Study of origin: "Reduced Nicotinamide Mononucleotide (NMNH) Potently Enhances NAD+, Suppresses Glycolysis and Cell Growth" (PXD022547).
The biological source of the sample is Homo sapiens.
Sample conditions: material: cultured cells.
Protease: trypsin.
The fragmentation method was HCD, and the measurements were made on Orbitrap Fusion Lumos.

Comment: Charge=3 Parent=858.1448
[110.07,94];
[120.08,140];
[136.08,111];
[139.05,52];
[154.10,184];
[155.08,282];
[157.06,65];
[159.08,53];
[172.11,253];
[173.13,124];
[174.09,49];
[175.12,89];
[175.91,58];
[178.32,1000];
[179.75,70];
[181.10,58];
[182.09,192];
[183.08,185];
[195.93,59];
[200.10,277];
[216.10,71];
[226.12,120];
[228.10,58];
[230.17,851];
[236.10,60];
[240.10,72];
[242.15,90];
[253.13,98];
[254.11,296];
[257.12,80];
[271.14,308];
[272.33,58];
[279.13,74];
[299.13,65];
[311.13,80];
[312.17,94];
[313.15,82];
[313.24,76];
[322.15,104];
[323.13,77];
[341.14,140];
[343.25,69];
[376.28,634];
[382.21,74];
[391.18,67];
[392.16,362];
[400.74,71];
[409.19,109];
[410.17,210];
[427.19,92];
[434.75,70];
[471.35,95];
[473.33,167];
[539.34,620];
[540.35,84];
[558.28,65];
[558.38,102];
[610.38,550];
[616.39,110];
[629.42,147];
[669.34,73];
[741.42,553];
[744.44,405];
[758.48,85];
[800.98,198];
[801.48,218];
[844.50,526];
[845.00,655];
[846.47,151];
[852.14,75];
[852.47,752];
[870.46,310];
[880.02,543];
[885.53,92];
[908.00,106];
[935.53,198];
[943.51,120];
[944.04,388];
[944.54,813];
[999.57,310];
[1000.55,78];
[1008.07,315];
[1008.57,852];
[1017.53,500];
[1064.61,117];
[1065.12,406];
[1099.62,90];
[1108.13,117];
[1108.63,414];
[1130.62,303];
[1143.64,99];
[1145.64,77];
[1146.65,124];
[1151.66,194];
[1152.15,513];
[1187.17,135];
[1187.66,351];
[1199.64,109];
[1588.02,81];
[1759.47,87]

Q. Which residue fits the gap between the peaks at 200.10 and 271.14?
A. It works out to 71.04, which fits alanine (A) (residue mass 71.04).

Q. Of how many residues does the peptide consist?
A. 19 residues long.

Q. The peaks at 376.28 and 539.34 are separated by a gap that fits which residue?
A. The interval measures 163.06 and matches tyrosine (Y), residue mass 163.06.

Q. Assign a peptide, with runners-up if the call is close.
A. QAASSLQQASLK(+229.16)LFEMAYK(+229.16)
ID confidence: very strong

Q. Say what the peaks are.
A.
376.28 → y1
539.34 → y2
610.38 → y3
741.42 → y4
870.46 → y5
1017.53 → y6
1130.62 → y7
744.44 → y8^2+
800.98 → y9^2+
844.50 → y10^2+
880.02 → y11^2+
944.04 → y12^2+
1008.07 → y13^2+
1064.61 → y14^2+
1108.13 → y15^2+
1151.66 → y16^2+
1187.17 → y17^2+
200.10 → b2
271.14 → b3
558.28 → b6
935.53 → y12-17^2+
999.57 → y13-17^2+
1099.62 → y15-17^2+
182.09 → b2-18
183.08 → b2-17
253.13 → b3-18
254.11 → b3-17
341.14 → b4-17
427.19 → b5-18
908.00 → b15-17^2+
172.11 → a2
852.14 → p-18^3+
852.47 → p-17^3+
159.08 → int AS
242.15 → int LQ
257.12 → int QQ
471.35 → int LK(+229.16)
558.38 → int SLK(+229.16)
629.42 → int ASLK(+229.16)
120.08 → immonium F
136.08 → immonium Y
230.17 → whole tag
801.48 → y9^2+ M+1
845.00 → y10^2+ M+1
944.54 → y12^2+ M+1
1187.66 → y17^2+ M+1

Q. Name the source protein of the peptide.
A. Stress-70 protein, mitochondrial (HSPA9, P38646), residues 635 to 653.

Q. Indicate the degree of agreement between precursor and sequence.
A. -0.4 ppm, based on a calculated m/z of 858.1452.

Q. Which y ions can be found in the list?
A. y1, y2, y3, y4, y5, y6, y7, y8, y9, y10, y11, y12, y13, y14, y15, y16 and y17.